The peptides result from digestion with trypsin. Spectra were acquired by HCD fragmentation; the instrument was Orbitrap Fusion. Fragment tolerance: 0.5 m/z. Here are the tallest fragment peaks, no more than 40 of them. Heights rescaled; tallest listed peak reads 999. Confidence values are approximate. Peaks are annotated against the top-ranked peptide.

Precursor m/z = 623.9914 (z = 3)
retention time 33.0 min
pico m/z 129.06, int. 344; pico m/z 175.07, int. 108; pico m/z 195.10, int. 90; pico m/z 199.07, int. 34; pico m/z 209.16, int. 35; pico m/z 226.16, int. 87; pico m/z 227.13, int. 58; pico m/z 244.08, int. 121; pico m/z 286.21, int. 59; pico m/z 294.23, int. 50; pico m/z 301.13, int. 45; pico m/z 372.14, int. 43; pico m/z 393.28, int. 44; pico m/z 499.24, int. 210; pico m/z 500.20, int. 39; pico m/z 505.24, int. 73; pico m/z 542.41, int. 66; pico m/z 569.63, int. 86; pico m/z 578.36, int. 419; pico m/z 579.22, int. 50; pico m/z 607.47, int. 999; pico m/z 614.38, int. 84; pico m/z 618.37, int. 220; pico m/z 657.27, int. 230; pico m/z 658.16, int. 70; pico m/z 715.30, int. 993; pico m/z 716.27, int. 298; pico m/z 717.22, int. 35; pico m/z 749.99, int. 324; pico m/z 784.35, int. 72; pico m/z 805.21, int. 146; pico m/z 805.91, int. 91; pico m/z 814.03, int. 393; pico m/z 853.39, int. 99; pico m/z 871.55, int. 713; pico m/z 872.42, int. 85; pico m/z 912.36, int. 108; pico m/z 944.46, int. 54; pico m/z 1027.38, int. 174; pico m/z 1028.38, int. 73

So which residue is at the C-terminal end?
The residue is arginine (R).

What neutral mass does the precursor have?
From (m/z − 1.00728) × 3 we get 1868.952 Da.

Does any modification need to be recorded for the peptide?
Modifications to report: none.

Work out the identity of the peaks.
y1 at 175.07, y4 at 505.24, y6 at 715.30, y8 at 944.46, y10^2 at 607.47, y13^2 at 749.99, y14^2 at 814.03, y15^2 at 871.55, b2 at 244.08, b3 at 372.14, b6 at 657.27, b10^2 at 578.36, b14^2 at 784.35, y2-NH3 at 286.21, b2-H2O at 226.16, b6 iso1 at 658.16, y6 iso1 at 716.27

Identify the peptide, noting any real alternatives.
KDQGIDLRNDPLAMQR (prob. 99%)

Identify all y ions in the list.
y1, y4, y6, y8, y10, y13, y14 and y15.

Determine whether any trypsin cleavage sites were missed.
Missed cleavage count: 2; located after K1 and R8.

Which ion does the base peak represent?
m/z 607.47 is assigned as y10^2, that is, the last 10 residues (LRNDPLAMQR), charge 2+.